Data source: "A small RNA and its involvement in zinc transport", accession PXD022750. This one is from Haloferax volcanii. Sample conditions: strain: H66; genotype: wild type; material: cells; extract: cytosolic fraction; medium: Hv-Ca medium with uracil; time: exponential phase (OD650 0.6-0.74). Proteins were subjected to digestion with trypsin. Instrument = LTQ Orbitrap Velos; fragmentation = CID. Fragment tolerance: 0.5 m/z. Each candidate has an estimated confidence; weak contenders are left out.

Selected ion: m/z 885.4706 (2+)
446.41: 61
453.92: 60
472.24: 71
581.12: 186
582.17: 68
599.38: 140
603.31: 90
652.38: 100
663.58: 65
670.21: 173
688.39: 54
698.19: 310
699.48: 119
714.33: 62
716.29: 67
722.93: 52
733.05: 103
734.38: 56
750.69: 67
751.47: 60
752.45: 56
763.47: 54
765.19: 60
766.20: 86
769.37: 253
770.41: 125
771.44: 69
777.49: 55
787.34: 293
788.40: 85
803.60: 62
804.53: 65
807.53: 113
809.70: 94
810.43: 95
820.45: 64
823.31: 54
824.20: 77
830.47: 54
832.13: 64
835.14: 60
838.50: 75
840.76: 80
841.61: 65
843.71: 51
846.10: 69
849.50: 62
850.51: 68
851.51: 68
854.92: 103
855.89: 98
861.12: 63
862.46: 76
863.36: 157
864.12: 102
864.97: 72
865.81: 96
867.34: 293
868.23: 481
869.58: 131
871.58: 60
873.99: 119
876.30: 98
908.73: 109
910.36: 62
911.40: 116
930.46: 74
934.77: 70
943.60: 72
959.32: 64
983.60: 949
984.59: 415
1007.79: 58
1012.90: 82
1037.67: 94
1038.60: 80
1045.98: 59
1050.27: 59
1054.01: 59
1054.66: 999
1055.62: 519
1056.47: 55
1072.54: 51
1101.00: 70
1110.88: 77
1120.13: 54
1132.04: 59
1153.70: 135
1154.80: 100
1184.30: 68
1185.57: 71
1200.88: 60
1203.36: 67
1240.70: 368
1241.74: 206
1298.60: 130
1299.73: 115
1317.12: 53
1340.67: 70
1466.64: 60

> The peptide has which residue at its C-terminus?
Arginine, R.

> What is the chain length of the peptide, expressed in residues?
Length: 17 residues.

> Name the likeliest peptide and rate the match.
DVSEVSVAPVLAGEIER
Confidence in the match: very high, 99%
Competing matches: none found

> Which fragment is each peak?
1054.66 y10, 983.60 y9, 1055.62 y10 M+1, 984.59 y9 M+1, 1240.70 y12, 787.34 b8 or y7, 1241.74 y12 M+1, 599.38 b6-H2O, 1153.70 y11, 869.58 y8-NH3, 1154.80 y11 M+1, 876.30 p-H2O++, 1037.67 y10-NH3, 603.31 y5, 716.29 b7, 688.39 a7

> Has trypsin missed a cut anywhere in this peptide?
None were missed.